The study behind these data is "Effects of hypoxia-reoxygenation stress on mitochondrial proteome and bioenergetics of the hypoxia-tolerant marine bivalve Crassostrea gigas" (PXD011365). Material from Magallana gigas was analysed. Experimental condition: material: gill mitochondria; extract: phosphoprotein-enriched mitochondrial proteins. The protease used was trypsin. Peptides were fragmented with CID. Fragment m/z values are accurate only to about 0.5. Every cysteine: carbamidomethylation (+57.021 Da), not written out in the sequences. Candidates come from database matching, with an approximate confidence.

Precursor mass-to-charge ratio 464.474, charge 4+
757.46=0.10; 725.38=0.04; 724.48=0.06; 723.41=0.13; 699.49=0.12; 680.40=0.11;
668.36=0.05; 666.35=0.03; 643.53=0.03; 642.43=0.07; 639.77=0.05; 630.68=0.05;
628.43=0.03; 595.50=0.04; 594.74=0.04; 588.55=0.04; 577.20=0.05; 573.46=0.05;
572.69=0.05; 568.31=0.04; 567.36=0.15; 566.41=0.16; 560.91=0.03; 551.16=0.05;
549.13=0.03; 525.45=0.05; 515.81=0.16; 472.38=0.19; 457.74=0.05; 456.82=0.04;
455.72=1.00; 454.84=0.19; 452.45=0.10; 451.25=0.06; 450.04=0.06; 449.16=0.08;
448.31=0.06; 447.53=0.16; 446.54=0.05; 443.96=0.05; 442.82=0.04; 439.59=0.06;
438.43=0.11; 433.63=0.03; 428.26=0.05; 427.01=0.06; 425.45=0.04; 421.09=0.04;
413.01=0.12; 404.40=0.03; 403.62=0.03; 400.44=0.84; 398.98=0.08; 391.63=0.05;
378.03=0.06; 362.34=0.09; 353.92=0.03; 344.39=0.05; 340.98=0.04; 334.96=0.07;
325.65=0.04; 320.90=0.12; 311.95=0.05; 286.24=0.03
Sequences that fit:
  KM[Oxidation]DVSFTSPVFHSSNR	85%
  anything else	15%
PTMs: oxidation on M2
Chemical formula: C80H123N23O26S
Explained intensity: 9%
Order taken from the database: K1-S5, P9-R16
Interpreted peaks: y8++ (472.38), y9++ (515.81), y10++ (566.41), b5+ (577.20)